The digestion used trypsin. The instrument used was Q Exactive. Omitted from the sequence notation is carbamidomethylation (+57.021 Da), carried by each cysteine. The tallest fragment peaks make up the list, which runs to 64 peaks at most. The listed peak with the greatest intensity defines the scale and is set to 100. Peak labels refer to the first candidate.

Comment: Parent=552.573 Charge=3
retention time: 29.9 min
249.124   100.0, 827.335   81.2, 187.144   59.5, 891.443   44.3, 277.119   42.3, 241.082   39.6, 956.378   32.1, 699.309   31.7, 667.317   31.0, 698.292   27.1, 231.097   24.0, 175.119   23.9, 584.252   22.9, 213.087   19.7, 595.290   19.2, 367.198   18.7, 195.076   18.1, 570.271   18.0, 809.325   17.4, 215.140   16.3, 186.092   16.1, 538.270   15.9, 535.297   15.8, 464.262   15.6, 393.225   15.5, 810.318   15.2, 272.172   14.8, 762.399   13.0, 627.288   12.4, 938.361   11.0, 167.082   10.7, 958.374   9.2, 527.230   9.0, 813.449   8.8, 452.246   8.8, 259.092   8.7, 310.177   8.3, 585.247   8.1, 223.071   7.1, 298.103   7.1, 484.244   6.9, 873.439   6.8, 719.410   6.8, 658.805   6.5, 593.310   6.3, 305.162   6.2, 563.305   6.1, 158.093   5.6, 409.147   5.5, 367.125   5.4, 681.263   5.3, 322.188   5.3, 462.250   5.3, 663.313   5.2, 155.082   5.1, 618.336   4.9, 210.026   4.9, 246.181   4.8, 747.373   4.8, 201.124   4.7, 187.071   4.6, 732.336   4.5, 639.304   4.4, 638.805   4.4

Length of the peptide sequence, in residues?
Residue count: 15.

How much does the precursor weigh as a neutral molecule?
The neutral mass is 1654.697 Da, from (m/z − 1.00728) × 3.

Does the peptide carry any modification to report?
Negative.

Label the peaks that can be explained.
175.12 is y1, 322.19 is y2, 393.23 is y3, 464.26 is y4, 484.24 is y8(2+), 570.27 is y10(2+), 627.29 is y11(2+), 699.31 is y13(2+), 259.09 is b2, 158.09 is y1-17, 305.16 is y2-17, 241.08 is b2-18, 298.10 is b3-18, 827.34 is b8-18, 956.38 is b9-18, 231.10 is a2

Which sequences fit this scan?
EEGSNGDREMSAAFR
Confidence in the match: very high
Also possible: none

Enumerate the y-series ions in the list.
y1, y2, y3, y4, y8, y10, y11 and y13.

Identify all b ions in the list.
b2.